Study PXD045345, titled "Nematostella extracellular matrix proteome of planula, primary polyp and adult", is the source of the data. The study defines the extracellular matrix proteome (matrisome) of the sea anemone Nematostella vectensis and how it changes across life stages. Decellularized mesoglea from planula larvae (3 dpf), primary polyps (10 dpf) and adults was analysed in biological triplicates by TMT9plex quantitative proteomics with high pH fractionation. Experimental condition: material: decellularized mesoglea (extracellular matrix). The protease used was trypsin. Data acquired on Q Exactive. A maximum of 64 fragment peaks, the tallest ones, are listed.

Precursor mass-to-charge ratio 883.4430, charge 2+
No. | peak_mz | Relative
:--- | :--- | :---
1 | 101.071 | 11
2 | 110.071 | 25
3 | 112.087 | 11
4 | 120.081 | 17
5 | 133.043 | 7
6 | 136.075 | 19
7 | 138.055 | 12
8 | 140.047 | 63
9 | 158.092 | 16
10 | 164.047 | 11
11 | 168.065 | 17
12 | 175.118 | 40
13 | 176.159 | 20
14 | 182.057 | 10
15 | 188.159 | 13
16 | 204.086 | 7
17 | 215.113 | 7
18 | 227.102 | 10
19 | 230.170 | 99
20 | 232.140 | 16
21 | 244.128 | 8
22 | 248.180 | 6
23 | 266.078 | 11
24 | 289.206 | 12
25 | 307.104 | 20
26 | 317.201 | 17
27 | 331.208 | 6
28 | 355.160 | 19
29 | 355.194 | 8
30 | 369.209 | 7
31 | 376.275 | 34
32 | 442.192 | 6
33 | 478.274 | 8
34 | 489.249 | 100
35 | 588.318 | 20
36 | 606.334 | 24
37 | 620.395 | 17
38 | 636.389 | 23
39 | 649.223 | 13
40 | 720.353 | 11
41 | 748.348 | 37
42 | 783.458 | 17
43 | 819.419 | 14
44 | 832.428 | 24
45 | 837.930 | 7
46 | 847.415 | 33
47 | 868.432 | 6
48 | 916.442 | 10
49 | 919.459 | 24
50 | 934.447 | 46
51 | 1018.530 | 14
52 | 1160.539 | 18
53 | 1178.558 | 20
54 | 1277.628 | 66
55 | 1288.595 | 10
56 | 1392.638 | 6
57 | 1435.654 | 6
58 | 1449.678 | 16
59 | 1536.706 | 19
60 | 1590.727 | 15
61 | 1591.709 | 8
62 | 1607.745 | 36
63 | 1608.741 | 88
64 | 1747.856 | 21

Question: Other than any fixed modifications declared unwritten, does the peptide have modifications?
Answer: Yes, the following: a TMT 6/10/11-plex tag on the N-terminus and carbamidomethylation on C5.

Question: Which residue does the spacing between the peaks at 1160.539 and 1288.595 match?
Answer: A gap of 128.056 fits glutamine (Q), residue mass 128.059.

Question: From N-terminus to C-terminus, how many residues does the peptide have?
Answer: Residues: 14.

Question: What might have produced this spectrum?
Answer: (tmt)-SGDVC(cam)VSPEQFVGR
Est. probability: 0.99

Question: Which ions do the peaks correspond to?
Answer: 489.249 is b3, 230.170 is tag ion, 1277.628 is y11, 934.447 is b7, 175.118 is y1, 748.348 is b5, 847.415 is b6, 606.334 is y5, 919.459 is y8, 832.428 is y7, 1178.558 is y10, 588.318 is b4, 355.160 is int(PEQ), 1160.539 is b9, 120.081 is imm(F), 317.201 is b1, 1449.678 is y13, 158.092 is y1-NH3, 232.140 is y2, 1018.530 is y9, 819.419 is a6, 289.206 is a1, 112.087 is imm(R-NH3), 720.353 is a5, 101.071 is imm(Q), 227.102 is int(PE), 916.442 is b7-H2O, 1288.595 is b10, 478.274 is y4, 215.113 is y2-NH3, 133.043 is imm(C(cam)), 442.192 is int(SPEQ), 331.208 is y3

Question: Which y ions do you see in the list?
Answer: y1, y2, y3, y4, y5, y7, y8, y9, y10, y11 and y13.

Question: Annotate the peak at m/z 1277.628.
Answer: m/z 1277.628 is identified as y11, representing the last 11 residues (VCVSPEQFVGR), charge 1+.

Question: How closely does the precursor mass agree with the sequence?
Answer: The deviation from the calculated m/z of 883.4407 is +2.6 ppm.

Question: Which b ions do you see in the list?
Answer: b1, b3, b4, b5, b6, b7, b9 and b10.